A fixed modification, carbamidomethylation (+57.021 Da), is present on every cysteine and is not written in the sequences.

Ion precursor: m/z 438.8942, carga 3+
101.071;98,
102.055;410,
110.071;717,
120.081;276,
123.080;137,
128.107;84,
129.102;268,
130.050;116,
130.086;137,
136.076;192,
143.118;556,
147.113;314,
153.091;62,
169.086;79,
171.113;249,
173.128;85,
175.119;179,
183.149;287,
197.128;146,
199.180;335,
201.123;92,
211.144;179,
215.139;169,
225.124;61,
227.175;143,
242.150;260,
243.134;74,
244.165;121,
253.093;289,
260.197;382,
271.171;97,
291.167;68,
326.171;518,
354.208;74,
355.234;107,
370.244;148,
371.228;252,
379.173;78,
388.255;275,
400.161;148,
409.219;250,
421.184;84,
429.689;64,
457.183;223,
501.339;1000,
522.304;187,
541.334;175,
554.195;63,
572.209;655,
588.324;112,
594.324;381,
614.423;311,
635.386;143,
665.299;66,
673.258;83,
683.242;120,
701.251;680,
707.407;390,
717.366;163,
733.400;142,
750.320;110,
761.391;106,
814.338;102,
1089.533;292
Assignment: HDFGDELLQLK
Confidence: high, 99%
Could also be: n/a
Mods: none
Theoretical neutral mass: 1313.6616 Da
Error: -0.6 ppm
Bonds covered: 9 of 10
Peak assignments: 147.113: y1 | 260.197: y2 | 388.255: y3 | 501.339: y4 | 614.423: y5 | 253.093: b2 | 400.161: b3 | 457.183: b4 | 572.209: b5 | 701.251: b6 | 814.338: b7 | 129.102: y1-H2O | 130.086: y1-NH3 | 370.244: y3-H2O | 371.228: y3-NH3 | 554.195: b5-H2O | 683.242: b6-H2O | 673.258: a6 | 199.180: int(LL-CO) | 215.139: int(EL-CO) | 225.124: int(EL-H2O) | 227.175: int(LL) | 242.150: int(LQ) | 243.134: int(EL) | 355.234: int(LLQ) | 101.071: imm Q | 102.055: imm E | 110.071: imm H | 120.081: imm F

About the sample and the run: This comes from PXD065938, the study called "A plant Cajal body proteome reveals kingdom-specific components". The sample originates from Nicotiana benthamiana. Proteolysis: trypsin. Fragments with a clear isotope pattern were recalculated as singly charged ions.